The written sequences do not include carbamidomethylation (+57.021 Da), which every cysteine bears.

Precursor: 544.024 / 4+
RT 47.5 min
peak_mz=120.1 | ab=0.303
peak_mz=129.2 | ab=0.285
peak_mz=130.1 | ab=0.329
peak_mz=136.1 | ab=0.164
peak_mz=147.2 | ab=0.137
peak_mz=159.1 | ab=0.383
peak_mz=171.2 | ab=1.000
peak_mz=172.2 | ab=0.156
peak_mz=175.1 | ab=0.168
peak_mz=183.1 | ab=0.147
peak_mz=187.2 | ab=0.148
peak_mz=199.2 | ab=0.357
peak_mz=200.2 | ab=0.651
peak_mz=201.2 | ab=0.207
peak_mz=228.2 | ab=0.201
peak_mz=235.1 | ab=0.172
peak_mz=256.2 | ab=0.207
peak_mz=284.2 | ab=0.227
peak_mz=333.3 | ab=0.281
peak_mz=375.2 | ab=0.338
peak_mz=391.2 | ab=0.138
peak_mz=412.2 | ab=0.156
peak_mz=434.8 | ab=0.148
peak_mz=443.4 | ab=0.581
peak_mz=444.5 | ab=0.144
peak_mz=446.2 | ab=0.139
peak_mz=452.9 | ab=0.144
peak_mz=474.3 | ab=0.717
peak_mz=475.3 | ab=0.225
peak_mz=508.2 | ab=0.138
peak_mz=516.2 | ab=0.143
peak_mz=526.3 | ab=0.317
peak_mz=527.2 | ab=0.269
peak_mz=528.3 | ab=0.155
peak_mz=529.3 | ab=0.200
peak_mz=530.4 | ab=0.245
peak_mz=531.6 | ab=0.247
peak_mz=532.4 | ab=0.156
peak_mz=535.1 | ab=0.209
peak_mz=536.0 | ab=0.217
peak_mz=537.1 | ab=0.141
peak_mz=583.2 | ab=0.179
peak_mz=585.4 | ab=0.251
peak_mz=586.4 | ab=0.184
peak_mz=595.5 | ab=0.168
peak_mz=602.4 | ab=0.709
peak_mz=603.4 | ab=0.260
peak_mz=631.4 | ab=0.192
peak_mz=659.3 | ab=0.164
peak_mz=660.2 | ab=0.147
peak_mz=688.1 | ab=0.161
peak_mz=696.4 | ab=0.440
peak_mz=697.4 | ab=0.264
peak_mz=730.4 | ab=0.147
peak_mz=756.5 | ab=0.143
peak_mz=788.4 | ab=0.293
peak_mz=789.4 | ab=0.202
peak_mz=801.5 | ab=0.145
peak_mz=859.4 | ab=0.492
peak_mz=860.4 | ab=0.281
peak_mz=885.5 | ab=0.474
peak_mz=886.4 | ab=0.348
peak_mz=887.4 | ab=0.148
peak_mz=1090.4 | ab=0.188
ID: VVGGCVAHPHSWPWQ[Deamidated]VSLR
Certainty: 0.45
Alternatives: anything else, probability 0.55
Neutral mass: 2172.067 Da
Annotated peaks:
peak_mz=120.1 | ab=0.303 | ann=unknown
peak_mz=129.2 | ab=0.285 | ann=unknown
peak_mz=130.1 | ab=0.329 | ann=unknown
peak_mz=136.1 | ab=0.164 | ann=unknown
peak_mz=147.2 | ab=0.137 | ann=unknown
peak_mz=159.1 | ab=0.383 | ann=Imm-W
peak_mz=171.2 | ab=1.000 | ann=a2
peak_mz=172.2 | ab=0.156 | ann=unknown
peak_mz=175.1 | ab=0.168 | ann=y1
peak_mz=183.1 | ab=0.147 | ann=unknown
peak_mz=187.2 | ab=0.148 | ann=unknown
peak_mz=199.2 | ab=0.357 | ann=b2
peak_mz=200.2 | ab=0.651 | ann=unknown
peak_mz=201.2 | ab=0.207 | ann=unknown
peak_mz=228.2 | ab=0.201 | ann=a3
peak_mz=235.1 | ab=0.172 | ann=unknown
peak_mz=256.2 | ab=0.207 | ann=b3
peak_mz=284.2 | ab=0.227 | ann=unknown
peak_mz=333.3 | ab=0.281 | ann=unknown
peak_mz=375.2 | ab=0.338 | ann=y3
peak_mz=391.2 | ab=0.138 | ann=unknown
peak_mz=412.2 | ab=0.156 | ann=unknown
peak_mz=434.8 | ab=0.148 | ann=unknown
peak_mz=443.4 | ab=0.581 | ann=unknown
peak_mz=444.5 | ab=0.144 | ann=unknown
peak_mz=446.2 | ab=0.139 | ann=unknown
peak_mz=452.9 | ab=0.144 | ann=unknown
peak_mz=474.3 | ab=0.717 | ann=y4
peak_mz=475.3 | ab=0.225 | ann=y4+i
peak_mz=508.2 | ab=0.138 | ann=unknown
peak_mz=516.2 | ab=0.143 | ann=unknown
peak_mz=526.3 | ab=0.317 | ann=unknown
peak_mz=527.2 | ab=0.269 | ann=unknown
peak_mz=528.3 | ab=0.155 | ann=unknown
peak_mz=529.3 | ab=0.200 | ann=unknown
peak_mz=530.4 | ab=0.245 | ann=unknown
peak_mz=531.6 | ab=0.247 | ann=unknown
peak_mz=532.4 | ab=0.156 | ann=unknown
peak_mz=535.1 | ab=0.209 | ann=unknown
peak_mz=536.0 | ab=0.217 | ann=unknown
peak_mz=537.1 | ab=0.141 | ann=unknown
peak_mz=583.2 | ab=0.179 | ann=unknown
peak_mz=585.4 | ab=0.251 | ann=y5-H2O
peak_mz=586.4 | ab=0.184 | ann=unknown
peak_mz=595.5 | ab=0.168 | ann=unknown
peak_mz=602.4 | ab=0.709 | ann=unknown
peak_mz=603.4 | ab=0.260 | ann=y5
peak_mz=631.4 | ab=0.192 | ann=unknown
peak_mz=659.3 | ab=0.164 | ann=y17³⁺
peak_mz=660.2 | ab=0.147 | ann=unknown
peak_mz=688.1 | ab=0.161 | ann=unknown
peak_mz=696.4 | ab=0.440 | ann=unknown
peak_mz=697.4 | ab=0.264 | ann=unknown
peak_mz=730.4 | ab=0.147 | ann=unknown
peak_mz=756.5 | ab=0.143 | ann=unknown
peak_mz=788.4 | ab=0.293 | ann=unknown
peak_mz=789.4 | ab=0.202 | ann=y6
peak_mz=801.5 | ab=0.145 | ann=y13²⁺
peak_mz=859.4 | ab=0.492 | ann=unknown
peak_mz=860.4 | ab=0.281 | ann=unknown
peak_mz=885.5 | ab=0.474 | ann=unknown
peak_mz=886.4 | ab=0.348 | ann=y7
peak_mz=887.4 | ab=0.148 | ann=y7+i
peak_mz=1090.4 | ab=0.188 | ann=unknown

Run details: The specimen is from Homo sapiens. Sample conditions: material: cerebrospinal fluid; clinical group: non-pregnant. For digestion, trypsin was used. Mass spectrometer: Orbitrap Fusion Lumos. Fragmentation method: HCD. The fragment scans are low resolution (about ±0.5 m/z).